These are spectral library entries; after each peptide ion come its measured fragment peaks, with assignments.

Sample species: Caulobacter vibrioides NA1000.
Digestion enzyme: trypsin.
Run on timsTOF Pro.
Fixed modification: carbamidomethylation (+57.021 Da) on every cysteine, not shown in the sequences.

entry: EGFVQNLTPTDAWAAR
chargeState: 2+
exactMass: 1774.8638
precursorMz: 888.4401
ions:
  243.1045: 8
  246.1552: 5  # y2
  296.1190: 3
  317.1924: 7  # y3
  318.1957: 7
  334.1381: 20  # b3
  342.1774: 4  # internal VQN
  375.2042: 3  # internal FVQ
  387.2032: 9
  405.2142: 9  # a4
  415.1994: 8  # b4-H2O
  422.2011: 3
  427.2619: 2
  433.2056: 11  # b4
  433.2263: 2
  440.2195: 4
  450.2325: 3
  457.2374: 3  # internal QNLT
  458.2464: 6
  503.2705: 6  # y4
  525.2305: 2
  533.2744: 4  # a5
  543.2573: 4  # b5-H2O
  544.2453: 4  # b5-NH3
  559.2050: 2
  561.2692: 15  # b5
  574.3096: 6  # y5
  629.3231: 3
  630.2862: 3
  640.2584: 3
  644.3035: 3
  657.3009: 7  # b6-H2O
  658.2805: 11  # b6-NH3
  661.3074: 4
  663.3364: 6  # y12-H2O^2
  675.3129: 8  # b6
  685.3552: 2
  689.3344: 8  # y6
  743.3458: 4
  753.3572: 3
  760.4026: 6
  770.3791: 23  # b7-H2O
  771.3544: 4  # b7-NH3
  788.3903: 23  # b7
  825.4176: 3
  828.4044: 3
  836.3978: 3
  843.4196: 4
  853.4142: 3
  861.4440: 3
  870.9127: 3
  871.4197: 18  # b8-H2O
  880.4267: 9
  988.4839: 44  # y9
  1101.5687: 16  # y10
  1215.6060: 11  # y11
  1325.6365: 7  # y12-H2O
  1343.6722: 22  # y12
  1442.7491: 5  # y13
  1722.8218: 2
  1757.8494: 12
  1774.7131: 4
  1775.8735: 100  # p
  1778.7939: 11
Estimated confidence: almost certain, 99%

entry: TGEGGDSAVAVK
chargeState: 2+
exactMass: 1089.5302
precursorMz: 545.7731
ions:
  218.0998: 15
  246.1789: 22  # y2
  255.0810: 15
  288.1216: 16  # b3
  311.1544: 11
  318.2138: 15
  327.1315: 13  # b4-H2O
  387.1571: 13
  396.1389: 14
  396.1515: 15
  397.1765: 18
  416.1475: 16
  416.2876: 32  # y4
  418.2985: 14
  430.1380: 16
  449.2202: 17
  463.2163: 14
  464.7240: 36
  478.7290: 26
  480.3624: 20
  481.1660: 37
  487.3255: 21  # y5
  499.1832: 39  # b6-H2O
  505.7483: 23
  516.1971: 18
  522.7227: 13
  525.2711: 10
  527.7711: 17
  532.2334: 21
  536.7659: 13  # p-H2O^2
  554.2638: 16
  558.2676: 25
  570.2522: 21
  575.3764: 12
  580.2260: 23
  586.2188: 13  # b7-H2O
  598.2385: 28
  630.2382: 17
  630.2542: 14
  630.3257: 11
  637.3425: 14
  651.2664: 19
  657.3181: 16
  686.3278: 25
  689.3472: 16
  716.3833: 22
  725.3546: 14
  728.3346: 14
  746.4031: 47  # y8
  774.3275: 6  # b9
  803.4203: 100  # y9
  872.3654: 10
  881.3877: 8
  917.4517: 10
  918.4304: 14
  932.4699: 27  # y10
  934.4909: 10
  989.4855: 33  # y11
  991.4746: 14
Estimated confidence: almost certain, 99%

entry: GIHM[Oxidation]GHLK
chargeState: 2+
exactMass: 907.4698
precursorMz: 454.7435
ions:
  227.0845: 7
  260.1953: 19  # y2
  273.1312: 9
  278.1212: 7
  285.0993: 10
  290.1579: 9  # b3-H2O
  302.6324: 5
  308.1724: 36  # b3
  324.1111: 4
  331.6582: 4
  337.6906: 55
  338.1672: 4
  343.1251: 5
  362.1842: 5
  365.7921: 4
  375.8614: 4
  387.1852: 4
  391.2071: 4  # b4-CH4SO
  394.2311: 6
  397.2553: 7  # y3
  405.2221: 6
  409.2005: 5
  413.1933: 5
  413.7333: 11
  415.1821: 5
  427.2130: 8
  431.2193: 4
  433.2078: 4
  451.1866: 8
  473.2220: 4
  479.1873: 7
  484.2436: 4
  500.2683: 15
  512.2306: 5  # b5
  513.2274: 5
  520.2940: 4
  522.2567: 7
  528.2698: 15
  537.3138: 43  # y5-CH4SO
  546.2744: 9
  550.2484: 4
  557.2938: 27
  564.2722: 11
  565.7610: 4
  583.2983: 4
  585.2889: 20  # b6-CH4SO
  586.2534: 10
  592.2648: 15
  601.3142: 23  # y5
  602.3080: 8
  610.2765: 5
  621.2973: 27
  623.2938: 7
  639.3243: 5
  649.2878: 31  # b6
  656.3644: 5
  670.3828: 12
  674.3714: 36  # y6-CH4SO
  684.3138: 4
  734.3669: 9
  738.3705: 100  # y6
  762.3704: 4  # b7
  844.4768: 46
  908.4877: 11
Estimated confidence: almost certain, 98%

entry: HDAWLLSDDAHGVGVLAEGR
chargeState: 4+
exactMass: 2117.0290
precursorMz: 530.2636
ions:
  213.0821: 6
  232.1380: 7  # y2
  276.1262: 6
  324.1299: 26  # b3
  348.1704: 7
  362.1870: 12
  373.1523: 6  # internal DAW
  384.2057: 6
  392.2214: 14  # y8-NH3^2
  398.1713: 6
  415.7180: 7
  418.1301: 8
  422.2137: 6
  432.2213: 33  # y4
  452.1012: 6
  466.2410: 6
  468.2023: 8
  471.2019: 8
  482.2164: 6  # a4
  483.1918: 6
  488.2454: 7
  495.1489: 8
  497.7741: 7  # y10^2
  505.2747: 6
  509.2245: 9
  510.2149: 17  # b4
  510.7035: 6
  512.2112: 8
  515.7763: 6
  526.1861: 6
  533.2934: 8  # y11^2
  545.3135: 10  # y5
  546.2993: 6
  569.3412: 7
  590.8057: 6  # y12^2
  591.2446: 6
  591.3077: 8  # y12^2 iso1
  595.2830: 6
  611.2806: 6
  614.8369: 7
  623.2980: 30  # b5
  625.3045: 8
  628.2560: 6
  638.0264: 6
  644.2173: 7
  645.3438: 11
  648.8157: 8
  663.3082: 6
  672.3862: 100
  682.2775: 17
  683.3357: 11  # y14-NH3^2
  691.8430: 12  # y14^2
  692.3315: 5
  703.4050: 7
  725.3205: 6
  739.3380: 7
  772.2622: 6
  785.4188: 6
  801.4614: 11
  807.4149: 6
  813.3022: 6
  818.4000: 6
  857.4803: 21  # y9
  913.4968: 11
Estimated confidence: almost certain, 99%